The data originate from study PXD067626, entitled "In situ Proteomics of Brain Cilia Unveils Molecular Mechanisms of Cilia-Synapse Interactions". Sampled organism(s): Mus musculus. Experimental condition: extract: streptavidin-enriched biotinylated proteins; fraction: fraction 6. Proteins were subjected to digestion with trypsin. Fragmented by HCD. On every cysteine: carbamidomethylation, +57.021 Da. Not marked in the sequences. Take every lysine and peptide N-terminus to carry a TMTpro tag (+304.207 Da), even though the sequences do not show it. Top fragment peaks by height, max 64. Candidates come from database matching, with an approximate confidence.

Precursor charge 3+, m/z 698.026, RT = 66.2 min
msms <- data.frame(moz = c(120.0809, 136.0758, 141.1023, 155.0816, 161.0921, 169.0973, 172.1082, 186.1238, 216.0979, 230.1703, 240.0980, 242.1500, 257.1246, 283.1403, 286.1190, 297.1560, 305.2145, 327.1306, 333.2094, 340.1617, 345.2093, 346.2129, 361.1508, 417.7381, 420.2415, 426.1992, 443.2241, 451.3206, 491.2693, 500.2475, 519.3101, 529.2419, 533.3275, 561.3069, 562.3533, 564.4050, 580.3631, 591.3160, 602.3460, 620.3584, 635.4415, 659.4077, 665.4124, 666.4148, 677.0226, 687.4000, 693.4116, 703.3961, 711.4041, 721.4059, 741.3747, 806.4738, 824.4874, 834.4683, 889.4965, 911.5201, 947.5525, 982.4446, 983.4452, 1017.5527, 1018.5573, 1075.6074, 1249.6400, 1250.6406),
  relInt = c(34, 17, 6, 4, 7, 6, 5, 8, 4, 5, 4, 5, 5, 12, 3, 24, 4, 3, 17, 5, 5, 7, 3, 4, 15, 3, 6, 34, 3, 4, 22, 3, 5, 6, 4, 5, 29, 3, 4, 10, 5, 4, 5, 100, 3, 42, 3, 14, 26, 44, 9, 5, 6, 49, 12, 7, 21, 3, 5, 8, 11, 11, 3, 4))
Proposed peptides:
* DVPAFLQQSQSSGPGQAA (almost certain, 99%)
PTMs: only the fixed ones | Chemical formula: C84[13C]7H143N23[15N]2O31 | Monoisotopic mass: 2091.0557 Da | Share of listed intensity explained: 33% | Cleavages seen: 9 of 17 | Protein: 26S proteasome non-ATPase regulatory subunit 13 (Psmd13, Q9WVJ2) | Termini: one end was not made by the enzyme
Assigned peaks: immonium F = 120.08; y2 = 161.09; int(GQA) = 257.12; int(PGQ) = 283.14; tag ion = 305.21; int(GPGQ) = 340.16; b1 = 420.24; y5-NH3 = 426.20; y5 = 443.22; y6 = 500.25; b2 = 519.31; a4 = 659.41; b4 = 687.40; a5 = 806.47; b5 = 834.47; b6 = 947.55; b7 = 1075.61